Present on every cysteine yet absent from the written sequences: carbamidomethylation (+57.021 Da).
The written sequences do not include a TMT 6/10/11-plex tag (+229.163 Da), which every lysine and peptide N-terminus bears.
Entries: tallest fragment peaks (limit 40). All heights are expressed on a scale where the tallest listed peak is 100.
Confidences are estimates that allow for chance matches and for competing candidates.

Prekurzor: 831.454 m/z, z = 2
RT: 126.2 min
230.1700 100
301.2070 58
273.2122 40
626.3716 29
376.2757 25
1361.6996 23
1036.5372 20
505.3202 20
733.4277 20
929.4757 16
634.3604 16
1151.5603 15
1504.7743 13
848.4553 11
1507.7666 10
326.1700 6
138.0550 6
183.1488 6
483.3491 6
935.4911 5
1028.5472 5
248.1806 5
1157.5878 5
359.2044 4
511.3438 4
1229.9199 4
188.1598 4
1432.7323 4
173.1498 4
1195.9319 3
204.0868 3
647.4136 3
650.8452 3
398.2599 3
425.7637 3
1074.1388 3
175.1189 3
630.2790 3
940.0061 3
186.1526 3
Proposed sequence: APIDTSDVEEK (almost certain, 99%)
Chemical formula: C66[13C]8H122N14[15N]2O26; Share of listed intensity explained: 82%; Backbone bonds with an ion: 10 of 10; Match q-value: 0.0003; Taxon: Homo sapiens; Measured neutral mass: 1660.893 Da; Stretches of unproven order: none
Peak identities: intact tag = 230.1700, b1 = 301.2070, a1 = 273.2122, b4 = 626.3716, y1 = 376.2757, y10 = 1361.6996, y7 = 1036.5372, y2 = 505.3202, y4 = 733.4277, b7 = 929.4757, y3 = 634.3604, y8 = 1151.5603, y5 = 848.4553, PID internal = 326.1700, a3 = 483.3491, y6 = 935.4911, b8 = 1028.5472, b9 = 1157.5878, b3 = 511.3438, b2 = 398.2599

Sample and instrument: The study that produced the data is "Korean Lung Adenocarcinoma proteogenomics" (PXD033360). This sample is of Homo sapiens origin. Experimental condition: material: lung tissue; clinical group: never-smoker lung adenocarcinoma without EGFR or ALK alteration; extract: tryptic peptides, high-pH reversed-phase fraction, global proteome; fraction: 18. Enzyme: trypsin. The instrument was Q Exactive, and the fragmentation method was HCD.